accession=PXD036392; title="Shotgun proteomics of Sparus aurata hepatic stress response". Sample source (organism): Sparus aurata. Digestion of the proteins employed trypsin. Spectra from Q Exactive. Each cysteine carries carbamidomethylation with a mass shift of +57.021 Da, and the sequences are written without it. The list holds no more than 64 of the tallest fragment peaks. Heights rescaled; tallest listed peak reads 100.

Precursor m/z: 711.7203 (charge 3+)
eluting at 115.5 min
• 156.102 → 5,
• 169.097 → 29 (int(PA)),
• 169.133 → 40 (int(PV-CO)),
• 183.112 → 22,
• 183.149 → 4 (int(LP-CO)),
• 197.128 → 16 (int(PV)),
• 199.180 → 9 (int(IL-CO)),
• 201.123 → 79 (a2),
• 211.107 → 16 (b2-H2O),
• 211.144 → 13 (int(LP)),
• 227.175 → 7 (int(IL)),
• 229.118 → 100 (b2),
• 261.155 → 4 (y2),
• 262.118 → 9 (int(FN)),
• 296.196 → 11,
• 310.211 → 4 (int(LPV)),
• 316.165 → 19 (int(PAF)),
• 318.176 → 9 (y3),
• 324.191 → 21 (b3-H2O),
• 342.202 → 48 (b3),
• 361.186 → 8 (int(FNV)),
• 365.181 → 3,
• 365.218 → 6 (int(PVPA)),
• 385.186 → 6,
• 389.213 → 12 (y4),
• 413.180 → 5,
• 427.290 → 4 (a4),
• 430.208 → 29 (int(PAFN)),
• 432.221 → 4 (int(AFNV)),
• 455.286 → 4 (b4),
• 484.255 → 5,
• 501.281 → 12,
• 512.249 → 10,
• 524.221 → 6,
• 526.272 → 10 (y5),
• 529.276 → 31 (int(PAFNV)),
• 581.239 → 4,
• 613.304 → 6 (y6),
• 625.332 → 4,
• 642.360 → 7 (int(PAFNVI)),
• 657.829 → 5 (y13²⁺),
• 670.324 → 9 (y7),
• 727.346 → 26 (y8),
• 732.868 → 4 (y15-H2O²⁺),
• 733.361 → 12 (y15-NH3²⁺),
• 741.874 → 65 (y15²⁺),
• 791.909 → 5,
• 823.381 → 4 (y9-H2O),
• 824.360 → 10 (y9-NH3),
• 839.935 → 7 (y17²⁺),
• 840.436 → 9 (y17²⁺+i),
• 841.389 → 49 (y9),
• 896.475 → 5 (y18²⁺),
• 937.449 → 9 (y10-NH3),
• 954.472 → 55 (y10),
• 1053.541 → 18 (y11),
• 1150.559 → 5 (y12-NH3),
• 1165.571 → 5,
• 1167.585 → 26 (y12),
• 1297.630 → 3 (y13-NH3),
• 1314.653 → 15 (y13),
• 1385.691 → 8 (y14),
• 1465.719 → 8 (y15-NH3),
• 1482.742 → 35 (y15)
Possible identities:
1. EVILPVPAFNVINGGSHAGNK (99%)
PTMs: none | Calculated mass: 2132.1378 Da | Mass error: +0.6 ppm | Explained intensity: 90% | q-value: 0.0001 | Measured neutral mass: 2132.139 Da | Order not fixed by the main ion series: E1-V2, P5-V6, N20-K21